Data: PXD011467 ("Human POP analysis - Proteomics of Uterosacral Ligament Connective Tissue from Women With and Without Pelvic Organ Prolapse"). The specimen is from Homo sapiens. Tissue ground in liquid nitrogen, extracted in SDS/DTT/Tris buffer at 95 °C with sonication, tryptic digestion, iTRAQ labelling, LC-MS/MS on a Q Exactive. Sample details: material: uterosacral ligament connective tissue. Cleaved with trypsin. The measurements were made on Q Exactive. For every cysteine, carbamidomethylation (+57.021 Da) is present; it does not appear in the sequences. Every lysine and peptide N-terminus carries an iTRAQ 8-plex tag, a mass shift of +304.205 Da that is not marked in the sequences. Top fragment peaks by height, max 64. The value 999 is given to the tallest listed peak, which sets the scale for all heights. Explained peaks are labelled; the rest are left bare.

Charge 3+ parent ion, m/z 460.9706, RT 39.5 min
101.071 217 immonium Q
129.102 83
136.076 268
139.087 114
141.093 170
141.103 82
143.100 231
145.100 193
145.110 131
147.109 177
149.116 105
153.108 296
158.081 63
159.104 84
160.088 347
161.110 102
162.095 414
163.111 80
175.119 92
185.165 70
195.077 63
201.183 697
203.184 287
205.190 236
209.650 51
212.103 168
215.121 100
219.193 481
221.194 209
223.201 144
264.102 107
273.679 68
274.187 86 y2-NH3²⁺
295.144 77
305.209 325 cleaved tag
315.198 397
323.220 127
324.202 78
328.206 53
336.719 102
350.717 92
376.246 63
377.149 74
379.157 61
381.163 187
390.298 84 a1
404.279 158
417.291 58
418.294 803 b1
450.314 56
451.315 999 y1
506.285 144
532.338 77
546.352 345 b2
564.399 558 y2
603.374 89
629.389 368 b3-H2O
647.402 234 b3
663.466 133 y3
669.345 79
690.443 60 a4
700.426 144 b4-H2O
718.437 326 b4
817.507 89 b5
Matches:
1) LQTAVLK (99%)
Precursor mass error: -4.5 ppm
Explained intensity: 38%
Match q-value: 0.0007
Source protein: Caldesmon (CALD1, Q05682)
Protein positions: 428-434
Taxon: Homo sapiens
Observed mass: 1379.890 Da
Residues whose order the peaks leave open: none